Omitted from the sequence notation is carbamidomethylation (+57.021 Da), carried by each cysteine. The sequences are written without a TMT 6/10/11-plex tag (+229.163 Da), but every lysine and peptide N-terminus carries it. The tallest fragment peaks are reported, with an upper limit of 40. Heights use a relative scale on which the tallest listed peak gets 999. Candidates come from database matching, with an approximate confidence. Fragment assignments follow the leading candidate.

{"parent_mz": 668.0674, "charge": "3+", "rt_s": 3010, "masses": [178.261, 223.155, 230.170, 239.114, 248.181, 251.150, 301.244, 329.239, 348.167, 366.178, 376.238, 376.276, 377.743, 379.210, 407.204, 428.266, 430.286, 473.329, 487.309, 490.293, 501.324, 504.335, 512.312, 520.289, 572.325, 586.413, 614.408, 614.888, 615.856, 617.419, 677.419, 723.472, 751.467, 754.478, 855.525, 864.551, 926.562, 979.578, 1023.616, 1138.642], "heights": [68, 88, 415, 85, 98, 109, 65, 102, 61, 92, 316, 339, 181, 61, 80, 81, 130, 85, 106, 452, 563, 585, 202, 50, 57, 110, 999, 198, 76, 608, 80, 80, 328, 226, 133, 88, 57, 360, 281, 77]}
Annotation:
* 376.276 = y1
* 504.335 = y2
* 617.419 = y3
* 754.478 = y4
* 377.743 = y4(2+)
* 855.525 = y5
* 428.266 = y5(2+)
* 926.562 = y6
* 1023.616 = y7
* 512.312 = y7(2+)
* 1138.642 = y8
* 329.239 = b1
* 430.286 = b2
* 501.324 = b3
* 614.408 = b4
* 751.467 = b5
* 376.238 = b5(2+)
* 864.551 = b6
* 979.578 = b7
* 490.293 = b7(2+)
* 487.309 = y2-NH3
* 615.856 = b10-H2O(2+)
* 301.244 = a1
* 473.329 = a3
* 586.413 = a4
* 723.472 = a5
* 223.155 = int(IH-CO)
* 239.114 = int(TH)
* 251.150 = int(IH)
* 366.178 = int(HID)
* 379.210 = int(HLQ)
* 407.204 = int(PATH)
* 520.289 = int(PATHL)
* 230.170 = intact tag
Candidate sequences:
- VTAIHIDPATHLQK (99%)
Monoisotopic mass: 2001.1777 Da; Mass error: +1.3 ppm; Matched intensity: 93%; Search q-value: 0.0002; Order not fixed by the main ion series: none

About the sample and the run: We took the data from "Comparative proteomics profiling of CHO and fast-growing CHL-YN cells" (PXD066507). Species sampled: Cricetulus griseus. Sample details: tmt channels: CHO-K1-IgG cells, CHL-YN-IgG cells, lung tissue (triplicates); fraction: 12. The digesting enzyme was trypsin. The measurements used Orbitrap Fusion Lumos as the mass spectrometer and HCD for fragmentation.